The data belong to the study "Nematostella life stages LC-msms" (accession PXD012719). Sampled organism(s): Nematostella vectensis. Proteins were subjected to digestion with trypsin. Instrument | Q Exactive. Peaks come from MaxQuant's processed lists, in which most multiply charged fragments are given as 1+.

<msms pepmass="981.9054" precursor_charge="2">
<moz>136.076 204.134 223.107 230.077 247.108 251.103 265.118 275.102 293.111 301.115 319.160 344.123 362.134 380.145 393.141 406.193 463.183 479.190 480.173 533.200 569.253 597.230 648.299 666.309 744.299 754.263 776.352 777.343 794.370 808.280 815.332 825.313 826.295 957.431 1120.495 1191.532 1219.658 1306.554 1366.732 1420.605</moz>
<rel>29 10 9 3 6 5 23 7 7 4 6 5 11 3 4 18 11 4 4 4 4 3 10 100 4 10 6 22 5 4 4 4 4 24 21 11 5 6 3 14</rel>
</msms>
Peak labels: 666.31 -> y6; 136.08 -> imm Y; 957.43 -> y8; 265.12 -> a2; 777.34 -> y7-NH3; 1120.50 -> y9; 406.19 -> y4; 1420.61 -> y12; 1191.53 -> y10; 362.13 -> b3-H2O; 463.18 -> internal PYSD; 204.13 -> y2; 648.30 -> y6-H2O; 754.26 -> b6-H2O; 223.11 -> internal YS-CO; 275.10 -> b2-H2O; 293.11 -> b2; 776.35 -> y7-H2O; 319.16 -> y3; 1306.55 -> y11; 251.10 -> internal YS; 794.37 -> y7; 301.12 -> internal NDA; 569.25 -> y5; 480.17 -> internal SYND; 393.14 -> internal YND; 826.30 -> b7-NH3; 380.15 -> b3; 230.08 -> internal ND
Leading candidate: EYSYNDAYYQPYSDGK
P(correct): 99%
Also possible: none
Modifications: none
Formula: C89H115N19O32
Error: +0.4 ppm
Matched intensity: 89%
Protein: Uncharacterized protein (NEMVEDRAFT_v1g247592, A7SV43)
Position in protein: 263-278
Species: Nematostella vectensis
Residues the ladder does not order: E1-Y2, G15-K16